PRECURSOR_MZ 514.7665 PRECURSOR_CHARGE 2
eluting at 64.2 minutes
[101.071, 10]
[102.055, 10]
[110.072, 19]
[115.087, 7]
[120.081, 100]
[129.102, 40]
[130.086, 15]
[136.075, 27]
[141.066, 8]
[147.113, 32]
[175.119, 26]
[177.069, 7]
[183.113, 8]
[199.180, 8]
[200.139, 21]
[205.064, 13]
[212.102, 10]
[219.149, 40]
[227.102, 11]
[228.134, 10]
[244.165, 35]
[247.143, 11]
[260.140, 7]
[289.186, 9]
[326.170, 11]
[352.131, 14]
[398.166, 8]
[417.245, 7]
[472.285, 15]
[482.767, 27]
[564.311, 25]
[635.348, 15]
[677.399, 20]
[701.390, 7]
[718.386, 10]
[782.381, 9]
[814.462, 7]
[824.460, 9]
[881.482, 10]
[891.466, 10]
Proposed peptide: M(+15.99)GFIFQAAK 99%
Modified residues: oxidation on M1 | Monoisotopic mass: 1027.5161 Da | Mass error: +2.3 ppm | Explained intensity: 53% | Bond coverage: 7 of 8 | Protein match: J domain-containing protein (AXG93_684s1160, A0A176W703) | Protein positions: 307-315 | Species: Marchantia polymorpha | Measured neutral mass: 1027.518 Da | Residues whose order the peaks leave open: none
Interpreted peaks: immonium Q 101.071; immonium F 120.081; y(1)-H2O 129.102; y(1)-NH3 130.086; b(2)-CH4SO 141.066; y(1) 147.113; a(2) 177.069; y(2)-H2O 200.139; b(2) 205.064; y(3) 289.186; b(3) 352.131; y(4) 417.245; prec-CH4SO++ 482.767; y(5) 564.311; y(6) 677.399; y(7) 824.460; y(8) 881.482

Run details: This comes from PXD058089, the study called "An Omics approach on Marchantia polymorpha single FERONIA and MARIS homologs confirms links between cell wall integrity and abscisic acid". The sample analysed here came from Marchantia polymorpha. The study compares Marchantia polymorpha knock-down mutants of the FERONIA homolog (Mpfer-1) and the MARIS homolog (Mpmri-1) with wild-type Tak-1 and Tak-2 by transcriptomics and proteomics. It asks how these cell wall integrity components regulate defense and abscisic acid responses. Recorded for this sample: run type: fraction series; material: thallus with rhizoids; pooled conditions: Tak-1, Tak-2, Mpfer-1, Mpmri-1; extract: strong cation exchange fractionation; fraction: SCX fraction 8. Protease used: trypsin. Instrument = Q Exactive Plus; fragmentation = HCD.